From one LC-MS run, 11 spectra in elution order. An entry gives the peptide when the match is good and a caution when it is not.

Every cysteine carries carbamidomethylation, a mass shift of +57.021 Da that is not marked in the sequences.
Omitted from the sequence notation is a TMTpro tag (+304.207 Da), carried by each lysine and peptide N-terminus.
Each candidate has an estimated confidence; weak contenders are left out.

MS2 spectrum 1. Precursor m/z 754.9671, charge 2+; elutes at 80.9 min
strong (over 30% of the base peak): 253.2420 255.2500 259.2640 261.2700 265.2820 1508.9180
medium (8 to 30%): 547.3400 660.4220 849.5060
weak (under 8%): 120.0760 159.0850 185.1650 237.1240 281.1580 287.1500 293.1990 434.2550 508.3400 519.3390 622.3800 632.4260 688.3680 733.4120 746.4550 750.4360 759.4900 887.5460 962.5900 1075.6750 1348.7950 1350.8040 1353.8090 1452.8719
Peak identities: 1508.9180 parent+, 547.3400 b(2)+, 660.4220 b(3)+, 849.5060 y(5)+, 434.2550 b(1)+, 759.4900 b(4)+, 750.4360 y(4)+, 622.3800 y(3)+, 508.3400 y(2)+, 962.5900 y(6)+, 887.5460 b(5)+, 746.4550 parent-NH3++, 632.4260 a(3)+, 733.4120 y(4)-NH3+, 1075.6750 y(7)+, 519.3390 a(2)+
Best candidate: EIIVQNGK - 90%
Modified residues: only the fixed ones; Calculated monoisotopic mass: 1507.9219 Da; Precursor error: -1.5 ppm; Intensity explained: 36%; Observed mass: 1507.920 Da

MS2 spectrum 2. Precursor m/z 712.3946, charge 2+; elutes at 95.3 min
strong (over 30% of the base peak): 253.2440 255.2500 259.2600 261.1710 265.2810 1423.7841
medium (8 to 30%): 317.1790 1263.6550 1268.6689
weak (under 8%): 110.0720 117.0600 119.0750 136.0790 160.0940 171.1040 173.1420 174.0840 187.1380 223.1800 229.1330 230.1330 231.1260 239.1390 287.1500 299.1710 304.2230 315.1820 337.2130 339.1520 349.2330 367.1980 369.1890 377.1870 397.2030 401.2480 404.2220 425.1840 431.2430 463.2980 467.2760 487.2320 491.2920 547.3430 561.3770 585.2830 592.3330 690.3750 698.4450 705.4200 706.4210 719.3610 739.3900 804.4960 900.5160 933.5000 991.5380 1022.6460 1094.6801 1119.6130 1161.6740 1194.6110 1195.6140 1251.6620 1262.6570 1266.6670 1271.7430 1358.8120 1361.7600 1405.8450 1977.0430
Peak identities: 1423.7841 parent+, 592.3330 b(2)+, 491.2920 b(1)+, 719.3610 y(6)+, 933.5000 y(8)+, 804.4960 b(4)+, 404.2220 y(3)+, 463.2980 a(1)+, 705.4200 b(3)+
Best candidate: WTLVSEQTR - 50%
Observed mass: 1422.775 Da

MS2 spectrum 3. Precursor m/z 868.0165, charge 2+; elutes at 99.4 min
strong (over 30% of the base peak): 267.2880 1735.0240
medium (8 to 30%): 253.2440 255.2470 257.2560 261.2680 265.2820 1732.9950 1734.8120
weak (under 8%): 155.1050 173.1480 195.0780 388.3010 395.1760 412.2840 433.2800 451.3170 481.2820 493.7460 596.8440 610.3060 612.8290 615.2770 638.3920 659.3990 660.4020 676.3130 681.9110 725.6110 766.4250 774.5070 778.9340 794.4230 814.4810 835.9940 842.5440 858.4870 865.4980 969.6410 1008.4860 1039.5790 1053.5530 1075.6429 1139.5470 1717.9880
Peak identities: 1735.0240 parent+, 766.4250 y(4)+, 433.2800 b(1)+, 1075.6429 y(7)+, 660.4020 b(3)+, 481.2820 y(6)-NH3++, 865.4980 y(5)+, 451.3170 y(1)+
Best candidate: QLNPLVEGEK - 75%
Observed mass: 1734.018 Da

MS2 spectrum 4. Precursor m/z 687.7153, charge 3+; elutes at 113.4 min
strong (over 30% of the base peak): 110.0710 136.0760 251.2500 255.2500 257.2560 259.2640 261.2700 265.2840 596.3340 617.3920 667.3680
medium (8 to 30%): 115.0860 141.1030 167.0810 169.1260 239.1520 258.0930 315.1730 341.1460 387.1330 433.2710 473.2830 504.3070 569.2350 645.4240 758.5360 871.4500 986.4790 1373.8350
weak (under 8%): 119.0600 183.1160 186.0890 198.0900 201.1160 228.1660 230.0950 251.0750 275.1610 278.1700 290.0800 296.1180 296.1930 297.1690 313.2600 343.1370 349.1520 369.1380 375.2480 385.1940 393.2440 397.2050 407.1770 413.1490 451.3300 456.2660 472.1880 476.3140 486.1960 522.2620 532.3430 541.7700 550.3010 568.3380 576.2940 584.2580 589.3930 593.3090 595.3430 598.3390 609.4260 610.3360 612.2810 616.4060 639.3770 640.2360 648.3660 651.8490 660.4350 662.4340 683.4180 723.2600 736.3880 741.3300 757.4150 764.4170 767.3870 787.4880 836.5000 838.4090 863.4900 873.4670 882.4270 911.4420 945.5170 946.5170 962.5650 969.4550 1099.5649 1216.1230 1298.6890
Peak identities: 667.3680 b(4)+, 110.0710 imm H, 596.3340 b(3)+, 136.0760 imm Y, 433.2710 b(2)+, 871.4500 y(7)+, 473.2830 y(4)+, 986.4790 y(8)+, 610.3360 y(5)+, 639.3770 a(4)+, 863.4900 b(6)+, 1099.5649 y(9)+, 568.3380 a(3)+, 757.4150 y(6)+, 764.4170 b(5)+, 962.5650 b(7)+, 593.3090 y(5)-NH3+, 296.1930 internal PVV, 541.7700 y(9)-NH3++, 969.4550 y(8)-NH3+
Best candidate: AGYAPVVIDNFHNAIR - 99%
Modified residues: only the fixed ones; Calculated monoisotopic mass: 2060.1128 Da; Precursor error: +5.5 ppm; Intensity explained: 23%; Observed mass: 2060.124 Da

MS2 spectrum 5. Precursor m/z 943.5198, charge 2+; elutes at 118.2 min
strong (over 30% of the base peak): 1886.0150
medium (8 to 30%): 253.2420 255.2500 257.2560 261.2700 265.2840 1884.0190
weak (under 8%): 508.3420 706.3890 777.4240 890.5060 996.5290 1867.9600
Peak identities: 996.5290 y(6)+, 890.5060 b(5)+, 777.4240 b(4)+, 706.3890 b(3)+, 508.3420 y(2)+
Best candidate: CIQALPEFDGK - 90%
Modified residues: only the fixed ones; Calculated monoisotopic mass: 1885.0265 Da; Precursor error: -0.8 ppm; Intensity explained: 6%; Observed mass: 1885.025 Da

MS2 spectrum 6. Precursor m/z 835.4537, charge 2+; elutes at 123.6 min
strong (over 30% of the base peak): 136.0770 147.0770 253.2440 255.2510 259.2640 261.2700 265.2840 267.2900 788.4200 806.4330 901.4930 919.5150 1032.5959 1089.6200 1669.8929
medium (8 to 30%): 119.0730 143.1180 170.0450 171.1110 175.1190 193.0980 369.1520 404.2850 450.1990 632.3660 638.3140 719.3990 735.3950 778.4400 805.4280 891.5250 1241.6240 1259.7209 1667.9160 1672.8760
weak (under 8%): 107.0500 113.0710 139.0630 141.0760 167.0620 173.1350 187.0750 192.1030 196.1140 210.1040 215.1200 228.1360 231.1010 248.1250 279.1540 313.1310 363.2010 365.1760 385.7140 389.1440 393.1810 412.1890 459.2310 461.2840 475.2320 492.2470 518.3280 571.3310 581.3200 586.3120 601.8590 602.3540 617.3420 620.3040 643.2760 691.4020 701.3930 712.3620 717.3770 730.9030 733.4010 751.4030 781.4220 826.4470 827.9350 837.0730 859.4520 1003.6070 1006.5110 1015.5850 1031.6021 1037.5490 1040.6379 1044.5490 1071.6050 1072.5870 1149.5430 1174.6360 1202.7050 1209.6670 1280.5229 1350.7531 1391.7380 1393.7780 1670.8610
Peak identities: 136.0770 imm Y, 919.5150 b(6)+, 147.0770 y(1)+, 806.4330 b(5)+, 1089.6200 b(8)+, 1032.5959 b(7)+, 901.4930 b(6)-H2O+, 788.4200 b(5)-H2O+, 404.2850 b(1)+, 719.3990 b(4)+, 891.5250 a(6)+, 632.3660 b(3)+, 1259.7209 b(10)+, 638.3140 y(6)+, 450.1990 y(4)-H2O+, 778.4400 a(5)+, 248.1250 y(2)+, 1202.7050 b(9)+, 228.1360 internal GLG, 826.4470 parent-H2O++, 751.4030 y(7)+, 1015.5850 b(7)-NH3+, 1071.6050 b(8)-H2O+, 701.3930 b(4)-H2O+, 393.1810 y(3)-H2O+, 1072.5870 b(8)-NH3+, 620.3040 y(6)-H2O+, 231.1010 y(2)-NH3+, 691.4020 a(4)+, 518.3280 b(2)+, 733.4010 y(7)-H2O+
Best candidate: VNNSSLIGLGYTQ - 99%
Modified residues: only the fixed ones; Calculated monoisotopic mass: 1668.9007 Da; Precursor error: -4.7 ppm; Intensity explained: 40%; Observed mass: 1668.893 Da

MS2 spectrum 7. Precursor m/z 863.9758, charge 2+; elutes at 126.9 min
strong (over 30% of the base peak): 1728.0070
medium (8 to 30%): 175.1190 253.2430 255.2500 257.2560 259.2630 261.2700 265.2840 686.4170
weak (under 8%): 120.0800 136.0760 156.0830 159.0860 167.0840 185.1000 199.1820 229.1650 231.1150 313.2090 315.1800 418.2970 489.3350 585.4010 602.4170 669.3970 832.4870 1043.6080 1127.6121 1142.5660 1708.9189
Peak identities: 175.1190 y(1)+, 120.0800 imm F, 585.4010 y(5)+, 1142.5660 b(8)+
Best candidate: QSMAFTGDALLIR - 60%
Observed mass: 1725.937 Da

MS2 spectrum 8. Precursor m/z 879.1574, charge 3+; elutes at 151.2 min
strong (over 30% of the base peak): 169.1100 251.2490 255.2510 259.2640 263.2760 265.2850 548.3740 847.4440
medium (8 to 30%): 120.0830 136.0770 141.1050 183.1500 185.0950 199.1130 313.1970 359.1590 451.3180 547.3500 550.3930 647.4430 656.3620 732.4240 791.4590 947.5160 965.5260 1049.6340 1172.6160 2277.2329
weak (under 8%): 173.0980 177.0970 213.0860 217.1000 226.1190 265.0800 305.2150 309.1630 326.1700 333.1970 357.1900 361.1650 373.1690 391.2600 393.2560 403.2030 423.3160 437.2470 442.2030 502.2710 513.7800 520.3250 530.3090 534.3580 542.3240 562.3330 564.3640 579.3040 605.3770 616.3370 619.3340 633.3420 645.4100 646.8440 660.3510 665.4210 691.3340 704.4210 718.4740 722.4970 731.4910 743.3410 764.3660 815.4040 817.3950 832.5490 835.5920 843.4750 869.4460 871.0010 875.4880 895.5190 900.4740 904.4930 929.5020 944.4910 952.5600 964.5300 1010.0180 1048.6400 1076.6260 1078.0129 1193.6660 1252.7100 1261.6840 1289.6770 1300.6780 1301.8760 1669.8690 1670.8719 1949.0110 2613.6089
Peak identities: 548.3740 y(2)+, 847.4440 b(6)+, 120.0830 imm F, 732.4240 b(5)+, 1172.6160 b(9)+, 136.0770 imm Y, 1049.6340 y(7)+, 647.4430 y(3)+, 451.3180 y(1)+, 633.3420 b(4)+, 305.2150 whole tag, 718.4740 y(4)+, 944.4910 b(7)+, 704.4210 a(5)+, 952.5600 y(6)+
Best candidate: ADAAVDPIDFPVAPAYAVPK - 99%
Modified residues: only the fixed ones; Calculated monoisotopic mass: 2634.4554 Da; Precursor error: -1.9 ppm; Intensity explained: 21%; Observed mass: 2634.450 Da

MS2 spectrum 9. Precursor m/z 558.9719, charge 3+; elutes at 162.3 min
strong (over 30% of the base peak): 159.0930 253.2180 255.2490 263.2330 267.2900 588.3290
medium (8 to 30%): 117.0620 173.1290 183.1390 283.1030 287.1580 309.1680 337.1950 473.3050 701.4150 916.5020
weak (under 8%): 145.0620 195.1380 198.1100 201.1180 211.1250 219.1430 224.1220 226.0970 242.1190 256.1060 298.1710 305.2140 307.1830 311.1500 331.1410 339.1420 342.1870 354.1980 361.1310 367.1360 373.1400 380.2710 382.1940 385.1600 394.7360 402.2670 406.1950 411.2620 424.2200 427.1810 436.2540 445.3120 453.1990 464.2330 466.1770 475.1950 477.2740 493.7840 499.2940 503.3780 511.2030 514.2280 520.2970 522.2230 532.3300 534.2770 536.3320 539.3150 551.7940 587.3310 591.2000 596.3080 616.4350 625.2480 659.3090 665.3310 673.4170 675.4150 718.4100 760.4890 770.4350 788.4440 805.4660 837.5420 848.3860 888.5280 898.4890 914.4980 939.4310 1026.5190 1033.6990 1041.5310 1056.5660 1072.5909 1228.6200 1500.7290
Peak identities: 588.3290 b(3)+, 159.0930 imm W, 701.4150 b(4)+, 916.5020 b(6)+, 473.3050 b(2)+, 788.4440 b(5)+, 445.3120 a(2)+, 305.2140 whole tag, 898.4890 b(6)-H2O+, 770.4350 b(5)-H2O+, 411.2620 y(4)-H2O+, 673.4170 a(4)+, 402.2670 b(1)+, 1228.6200 b(9)-H2O+, 331.1410 internal WSG
Best candidate: PADISQWSGPLSL - 99%
Modified residues: only the fixed ones; Calculated monoisotopic mass: 1673.8949 Da; Precursor error: -0.6 ppm; Intensity explained: 32%; Observed mass: 1673.894 Da

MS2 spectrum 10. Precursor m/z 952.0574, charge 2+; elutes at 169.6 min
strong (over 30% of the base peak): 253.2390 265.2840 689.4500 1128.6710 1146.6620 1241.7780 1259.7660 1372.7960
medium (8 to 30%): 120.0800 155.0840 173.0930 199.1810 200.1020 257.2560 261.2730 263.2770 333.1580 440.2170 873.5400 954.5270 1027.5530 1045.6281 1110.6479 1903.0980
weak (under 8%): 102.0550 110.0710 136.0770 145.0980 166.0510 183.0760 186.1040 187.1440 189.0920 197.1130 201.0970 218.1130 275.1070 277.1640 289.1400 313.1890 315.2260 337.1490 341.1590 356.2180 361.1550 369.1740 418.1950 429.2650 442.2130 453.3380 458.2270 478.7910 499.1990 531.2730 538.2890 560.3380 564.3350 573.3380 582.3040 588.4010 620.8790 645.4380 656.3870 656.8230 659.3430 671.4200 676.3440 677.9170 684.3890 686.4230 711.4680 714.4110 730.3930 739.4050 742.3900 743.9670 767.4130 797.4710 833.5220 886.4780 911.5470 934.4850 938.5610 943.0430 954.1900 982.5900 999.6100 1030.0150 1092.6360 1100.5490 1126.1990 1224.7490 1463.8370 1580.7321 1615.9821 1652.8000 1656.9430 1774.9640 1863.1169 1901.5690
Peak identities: 1128.6710 b(9)-H2O+, 689.4500 b(4)+, 1146.6620 b(9)+, 1259.7660 b(10)+, 1045.6281 b(8)+, 200.1020 y(2)-H2O+, 1903.0980 parent+, 873.5400 b(6)+, 588.4010 b(3)+, 218.1130 y(2)+, 458.2270 internal PSTAT, 943.0430 parent-H2O++, 102.0550 imm E, 418.1950 y(4)+, 356.2180 internal LLE, 531.2730 y(5)+
Best candidate: GLLTPSTATLLLEAQA - 99%
Modified residues: only the fixed ones; Calculated monoisotopic mass: 1902.0998 Da; Precursor error: +0.2 ppm; Intensity explained: 33%; Observed mass: 1902.100 Da

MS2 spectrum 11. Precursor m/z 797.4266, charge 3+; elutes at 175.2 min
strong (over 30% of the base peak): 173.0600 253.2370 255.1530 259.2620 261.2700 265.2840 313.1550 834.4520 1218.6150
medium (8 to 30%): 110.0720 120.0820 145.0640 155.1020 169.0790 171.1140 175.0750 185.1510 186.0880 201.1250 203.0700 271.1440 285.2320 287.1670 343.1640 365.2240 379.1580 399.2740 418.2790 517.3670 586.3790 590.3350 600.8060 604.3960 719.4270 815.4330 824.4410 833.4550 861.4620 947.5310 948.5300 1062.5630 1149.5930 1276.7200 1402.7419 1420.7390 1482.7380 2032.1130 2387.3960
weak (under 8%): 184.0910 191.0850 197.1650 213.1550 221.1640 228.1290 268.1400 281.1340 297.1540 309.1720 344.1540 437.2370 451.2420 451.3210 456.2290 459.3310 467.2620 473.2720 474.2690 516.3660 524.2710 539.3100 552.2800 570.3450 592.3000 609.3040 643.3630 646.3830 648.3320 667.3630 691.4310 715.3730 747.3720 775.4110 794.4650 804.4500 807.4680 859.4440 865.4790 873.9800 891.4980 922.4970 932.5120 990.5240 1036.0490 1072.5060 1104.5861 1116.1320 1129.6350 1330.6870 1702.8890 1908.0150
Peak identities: 834.4520 b(5)+, 1218.6150 b(9)-H2O+, 1062.5630 b(7)+, 517.3670 b(2)+, 1420.7390 b(11)+, 604.3960 b(3)+, 343.1640 y(4)-NH3+, 948.5300 b(6)+ iso1, 719.4270 b(4)+, 1149.5930 b(8)+, 947.5310 b(6)+, 1402.7419 b(11)-H2O+, 691.4310 a(4)+, 473.2720 y(5)+
Best candidate: LVSDDLDSSLANLVGNLGIGN - 90%
Modified residues: only the fixed ones; Calculated monoisotopic mass: 2389.2661 Da; Precursor error: -3.4 ppm; Intensity explained: 19%; Observed mass: 2389.258 Da

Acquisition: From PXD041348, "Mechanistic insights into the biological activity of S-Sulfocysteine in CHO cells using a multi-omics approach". The material is from Cricetulus griseus. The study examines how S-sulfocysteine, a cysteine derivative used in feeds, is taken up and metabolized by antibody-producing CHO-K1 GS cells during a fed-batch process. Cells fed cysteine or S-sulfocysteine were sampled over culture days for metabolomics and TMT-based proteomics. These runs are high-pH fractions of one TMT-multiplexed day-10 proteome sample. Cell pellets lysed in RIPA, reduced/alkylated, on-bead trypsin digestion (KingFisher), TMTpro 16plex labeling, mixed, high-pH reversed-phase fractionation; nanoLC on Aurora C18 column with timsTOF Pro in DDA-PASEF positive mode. Sample conditions: run type: fraction series; strain: CHO-K1 GS; material: cells; extract: tryptic peptides, high pH reversed-phase fraction; fraction: fraction 3. Digestion: trypsin. Acquired on timsTOF Pro.